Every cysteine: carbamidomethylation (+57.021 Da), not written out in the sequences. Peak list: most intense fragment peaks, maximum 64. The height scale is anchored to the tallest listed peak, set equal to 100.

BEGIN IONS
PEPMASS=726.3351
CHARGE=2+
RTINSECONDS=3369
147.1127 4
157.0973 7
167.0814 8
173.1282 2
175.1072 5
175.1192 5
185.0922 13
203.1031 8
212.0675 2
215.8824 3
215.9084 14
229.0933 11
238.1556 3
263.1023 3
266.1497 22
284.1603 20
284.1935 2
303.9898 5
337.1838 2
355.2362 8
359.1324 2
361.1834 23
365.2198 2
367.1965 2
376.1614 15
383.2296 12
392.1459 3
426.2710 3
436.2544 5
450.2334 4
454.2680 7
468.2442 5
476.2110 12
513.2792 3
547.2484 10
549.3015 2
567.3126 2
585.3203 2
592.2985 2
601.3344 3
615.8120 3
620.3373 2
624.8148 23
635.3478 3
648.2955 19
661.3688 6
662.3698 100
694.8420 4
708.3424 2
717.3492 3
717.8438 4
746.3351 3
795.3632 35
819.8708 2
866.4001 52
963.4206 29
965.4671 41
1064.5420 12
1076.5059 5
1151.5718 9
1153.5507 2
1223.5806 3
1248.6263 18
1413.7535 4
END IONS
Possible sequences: {"NNFLPNTDMETR": 0.90}
Modifications: none
Elemental formula: C60H94N18O22S
Monoisotopic mass: 1450.6511 Da
Precursor error: +3.1 ppm
Matched intensity: 11%
Fragment ions: y8 at 963.4206, b3 at 376.1614, b2 at 229.0933, y1 at 175.1192, y9 at 1076.5059, y10 at 1223.5806, b3-NH3 at 359.1324, b2-NH3 at 212.0675

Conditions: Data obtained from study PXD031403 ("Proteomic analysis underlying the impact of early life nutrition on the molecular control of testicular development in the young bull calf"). organism=Bos taurus. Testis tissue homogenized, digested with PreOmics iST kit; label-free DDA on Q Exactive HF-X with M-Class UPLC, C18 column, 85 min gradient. The sample: material: testes parenchyma. The proteins had been digested by trypsin. Fragmentation: HCD.